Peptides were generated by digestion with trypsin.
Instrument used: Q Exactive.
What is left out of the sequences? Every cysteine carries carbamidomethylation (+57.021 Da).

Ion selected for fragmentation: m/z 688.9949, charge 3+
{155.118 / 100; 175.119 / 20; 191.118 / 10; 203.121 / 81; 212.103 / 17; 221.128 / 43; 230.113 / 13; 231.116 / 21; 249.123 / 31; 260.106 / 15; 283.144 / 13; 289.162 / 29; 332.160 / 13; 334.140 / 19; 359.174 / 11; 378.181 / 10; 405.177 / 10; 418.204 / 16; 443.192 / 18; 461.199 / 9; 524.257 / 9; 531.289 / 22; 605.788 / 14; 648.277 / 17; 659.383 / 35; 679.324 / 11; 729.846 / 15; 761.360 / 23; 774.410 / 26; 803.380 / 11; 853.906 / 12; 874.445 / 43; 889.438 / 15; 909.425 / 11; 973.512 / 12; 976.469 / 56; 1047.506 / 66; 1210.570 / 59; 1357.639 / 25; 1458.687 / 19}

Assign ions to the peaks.
| m/z | ion |
|---|---|
| 175.119 | y1 +R |
| 289.162 | y2 +N |
| 418.204 | y3 +E |
| 531.289 | y4 +L |
| 659.383 | y5 +K |
| 774.410 | y6 +D |
| 889.438 | y7 +D |
| 976.469 | y8 +S |
| 1047.506 | y9 +A |
| 524.257 | y9 2+ |
| 1210.570 | y10 +Y |
| 605.788 | y10 2+ |
| 1357.639 | y11 +F |
| 679.324 | y11 2+ |
| 1458.687 | y12 +T |
| 729.846 | y12 2+ |
| 803.380 | y13 2+ +F |
| 853.906 | y14 2+ +T |
| 231.116 | b2 +VM |
| 359.174 | b3 +Q |
| 909.425 | y15-NH3 2+ |
| 443.192 | b4-NH3 |
| 203.121 | a2 |
| 212.103 | int(QT-H2O) |
| 221.128 | int(TF-CO) |
| 230.113 | int(QT) |
| 249.123 | int(TF) |
| 260.106 | int(MQ) |

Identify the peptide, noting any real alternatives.
1. VMQTFTFYASDDKLENR [99%]

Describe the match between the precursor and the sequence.
+0.3 ppm, based on a calculated m/z of 688.9947.

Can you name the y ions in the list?
y1, y2, y3, y4, y5, y6, y7, y8, y9, y10, y11, y12, y13 and y14.

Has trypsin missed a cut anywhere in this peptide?
Yes, 1; the enzyme did not cut after K13.